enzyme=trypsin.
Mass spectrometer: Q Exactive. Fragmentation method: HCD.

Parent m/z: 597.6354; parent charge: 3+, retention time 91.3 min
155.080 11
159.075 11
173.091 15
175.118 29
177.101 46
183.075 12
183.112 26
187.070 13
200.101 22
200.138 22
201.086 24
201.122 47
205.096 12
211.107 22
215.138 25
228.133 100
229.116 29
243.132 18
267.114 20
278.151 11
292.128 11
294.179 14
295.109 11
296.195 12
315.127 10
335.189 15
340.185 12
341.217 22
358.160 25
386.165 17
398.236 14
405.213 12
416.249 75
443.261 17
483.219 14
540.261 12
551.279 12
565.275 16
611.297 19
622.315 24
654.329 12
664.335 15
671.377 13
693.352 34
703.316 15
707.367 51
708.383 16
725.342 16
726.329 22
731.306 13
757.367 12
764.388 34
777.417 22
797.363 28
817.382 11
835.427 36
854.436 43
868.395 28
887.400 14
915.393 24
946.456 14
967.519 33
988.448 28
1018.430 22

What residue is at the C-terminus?
K (lysine).

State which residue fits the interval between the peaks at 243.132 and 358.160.
gap=115.028; residue=aspartate (D); residue mass=115.027

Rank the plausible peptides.
IEDLSAQAQAAAAEQFK [99%]

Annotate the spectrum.
y8: 835.427
y6: 693.352
y7: 764.388
a2: 215.138
b3: 358.160
y5: 622.315
b6-H2O: 611.297
b2: 243.132
y2: 294.179
y9-NH3: 946.456
y3-NH3: 405.213
y4: 551.279
b7: 757.367
b5-H2O: 540.261

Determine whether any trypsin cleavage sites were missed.
There are none.

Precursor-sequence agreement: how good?
Compared with the calculated m/z (597.6355), the error amounts to -0.2 ppm.